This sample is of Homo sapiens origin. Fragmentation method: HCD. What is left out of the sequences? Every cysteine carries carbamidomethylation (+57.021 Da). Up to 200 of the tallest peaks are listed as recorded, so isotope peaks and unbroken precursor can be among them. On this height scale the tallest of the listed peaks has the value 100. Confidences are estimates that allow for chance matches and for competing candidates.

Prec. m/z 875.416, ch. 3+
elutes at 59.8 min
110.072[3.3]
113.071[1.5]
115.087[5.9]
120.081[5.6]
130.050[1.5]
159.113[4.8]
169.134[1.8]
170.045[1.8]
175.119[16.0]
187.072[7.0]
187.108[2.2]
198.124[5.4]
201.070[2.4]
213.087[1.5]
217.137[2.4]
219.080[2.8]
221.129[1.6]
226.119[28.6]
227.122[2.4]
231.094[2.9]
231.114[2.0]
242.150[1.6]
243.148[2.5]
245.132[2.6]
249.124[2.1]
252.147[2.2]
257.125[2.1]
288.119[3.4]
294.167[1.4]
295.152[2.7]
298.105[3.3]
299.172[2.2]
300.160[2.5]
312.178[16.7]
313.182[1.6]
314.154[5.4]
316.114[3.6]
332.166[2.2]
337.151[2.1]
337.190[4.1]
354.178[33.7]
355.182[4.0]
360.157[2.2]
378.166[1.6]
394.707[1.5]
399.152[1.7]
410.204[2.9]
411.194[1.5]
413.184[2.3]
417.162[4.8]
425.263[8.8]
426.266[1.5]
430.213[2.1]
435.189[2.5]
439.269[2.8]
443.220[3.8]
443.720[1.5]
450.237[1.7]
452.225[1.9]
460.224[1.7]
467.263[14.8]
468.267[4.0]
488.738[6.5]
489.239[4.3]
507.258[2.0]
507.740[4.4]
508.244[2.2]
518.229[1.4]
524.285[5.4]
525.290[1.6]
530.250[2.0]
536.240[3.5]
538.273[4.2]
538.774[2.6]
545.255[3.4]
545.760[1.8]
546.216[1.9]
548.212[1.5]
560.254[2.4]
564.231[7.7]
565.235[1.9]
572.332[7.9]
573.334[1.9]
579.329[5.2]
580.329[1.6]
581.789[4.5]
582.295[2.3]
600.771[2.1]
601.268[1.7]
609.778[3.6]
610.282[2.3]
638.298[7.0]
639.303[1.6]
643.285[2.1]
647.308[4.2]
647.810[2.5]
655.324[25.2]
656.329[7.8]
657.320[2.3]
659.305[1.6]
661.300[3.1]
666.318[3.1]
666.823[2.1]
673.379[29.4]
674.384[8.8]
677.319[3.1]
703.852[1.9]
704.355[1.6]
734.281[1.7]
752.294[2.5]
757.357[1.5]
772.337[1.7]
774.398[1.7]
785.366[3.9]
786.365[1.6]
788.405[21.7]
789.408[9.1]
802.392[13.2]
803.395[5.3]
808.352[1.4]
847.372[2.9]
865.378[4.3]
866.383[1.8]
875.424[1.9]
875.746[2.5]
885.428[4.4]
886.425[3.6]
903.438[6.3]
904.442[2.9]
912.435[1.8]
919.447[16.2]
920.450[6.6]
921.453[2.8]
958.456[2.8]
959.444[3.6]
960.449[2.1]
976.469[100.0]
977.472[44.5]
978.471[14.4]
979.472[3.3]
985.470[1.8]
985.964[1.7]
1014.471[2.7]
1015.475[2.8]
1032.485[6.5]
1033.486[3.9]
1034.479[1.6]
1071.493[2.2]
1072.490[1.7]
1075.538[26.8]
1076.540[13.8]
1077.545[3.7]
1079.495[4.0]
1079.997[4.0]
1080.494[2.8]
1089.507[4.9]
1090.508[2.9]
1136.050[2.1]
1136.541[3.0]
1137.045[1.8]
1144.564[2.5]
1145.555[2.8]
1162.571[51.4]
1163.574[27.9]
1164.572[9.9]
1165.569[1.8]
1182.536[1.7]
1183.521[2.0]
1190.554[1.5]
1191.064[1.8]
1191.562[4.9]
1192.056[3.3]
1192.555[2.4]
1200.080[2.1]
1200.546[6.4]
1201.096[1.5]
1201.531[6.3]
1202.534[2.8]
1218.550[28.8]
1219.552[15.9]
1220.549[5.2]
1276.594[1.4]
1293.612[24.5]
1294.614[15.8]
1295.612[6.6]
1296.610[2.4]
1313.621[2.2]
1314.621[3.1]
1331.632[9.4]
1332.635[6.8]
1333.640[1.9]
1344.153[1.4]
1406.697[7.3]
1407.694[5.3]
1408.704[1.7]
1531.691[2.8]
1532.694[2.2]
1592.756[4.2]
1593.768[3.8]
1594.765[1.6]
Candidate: PQQLGMFTEGELMSVGMDTFIHR (confidence 0.99)
Elemental formula: C114H178N30O35S3
Calculated mass: 2623.2233 Da
Matched intensity: 87%
Bond coverage: 21 of 22
Source protein: Serine/threonine-protein kinase STK11 (STK11, Q15831)
Neutral mass: 2623.226 Da
Order not shown by the fragments: P1-Q2
Assigned peaks: 110.072 imm H; 120.081 imm F; 159.113 internal SV-CO; 175.119 y1; 187.072 internal EG; 187.108 internal SV; 198.124 a2; 201.070 internal MS-H2O; 217.137 internal LM-CO; 219.080 internal MS; 221.129 internal FT-CO; 226.119 b2; 227.122 b2 M+1; 231.114 internal FT-H2O; 242.150 internal QL; 245.132 internal LM; 249.124 internal FT; 257.125 internal QQ; 288.119 internal TEG; 294.167 y2-H2O; 295.152 y2-NH3; 298.105 internal EGE-H2O; 299.172 internal QLG; 312.178 y2; 313.182 y2 M+1; 314.154 internal LMS-H2O; 316.114 internal EGE; 332.166 internal LMS; 337.151 b3-NH3; 337.190 y5++; 354.178 b3; 355.182 b3 M+1; 360.157 internal FTE-H2O; 378.166 internal FTE; 394.707 y6++; 417.162 internal TEGE; 425.263 y3; 426.266 y3 M+1; 430.213 internal QLGM; 435.189 internal FTEG; 439.269 a4; 450.237 b4-NH3; 460.224 y7++; 467.263 b4; 468.267 b4 M+1; 488.738 y8++; 489.239 y8++ M+1; 507.258 b5-NH3; 524.285 b5; 525.290 b5 M+1; 538.273 y9++; 538.774 y9++ M+1; 572.332 y4; 573.334 y4 M+1; 581.789 y10++; 582.295 y10++ M+1; 638.298 b6-NH3; 639.303 b6-NH3 M+1; 647.308 y11++; 647.810 y11++ M+1; 655.324 b6; 656.329 b6 M+1; 673.379 y5; 674.384 y5 M+1; 703.852 y12++; 704.355 y12++ M+1; 774.398 a7; 785.366 b7-NH3; 786.365 b7-NH3 M+1; 788.405 y6; 789.408 y6 M+1; 802.392 b7; 803.395 b7 M+1; 885.428 b8-H2O; 886.425 b8-H2O M+1; 903.438 b8; 904.442 b8 M+1; 919.447 y7; 920.450 y7 M+1; 921.453 y7 M+2; 958.456 y8-H2O; 959.444 y8-NH3; 960.449 y8-NH3 M+1; 976.469 y8; 977.472 y8 M+1; 978.471 y8 M+2; 979.472 y8 M+3; 985.470 y17++; 985.964 y17++ M+1; 1014.471 b9-H2O; 1015.475 b9-H2O M+1; 1032.485 b9; 1033.486 b9 M+1; 1071.493 b10-H2O; 1072.490 b10-H2O M+1; 1075.538 y9; 1076.540 y9 M+1; 1077.545 y9 M+2; 1079.495 y19++; 1079.997 y19++ M+1; 1080.494 y19++ M+2; 1089.507 b10; 1090.508 b10 M+1; 1144.564 y10-H2O; 1162.571 y10; 1163.574 y10 M+1; 1164.572 y10 M+2; 1165.569 y10 M+3; 1190.554 a11; 1191.562 y21-NH3++; 1192.056 y21-NH3++ M+1; 1192.555 y21-NH3++ M+2; 1200.546 b11-H2O; 1201.531 b11-NH3; 1202.534 b11-NH3 M+1; 1218.550 b11; 1219.552 b11 M+1; 1220.549 b11 M+2; 1276.594 y11-NH3; 1293.612 y11; 1294.614 y11 M+1; 1295.612 y11 M+2; 1296.610 y11 M+3; 1313.621 b12-H2O; 1314.621 b12-H2O M+1; 1331.632 b12; 1332.635 b12 M+1; 1333.640 b12 M+2; 1406.697 y12; 1407.694 y12 M+1; 1408.704 y12 M+2; 1531.691 b14-H2O; 1532.694 b14-H2O M+1; 1592.756 y14; 1593.768 y14 M+1; 1594.765 y14 M+2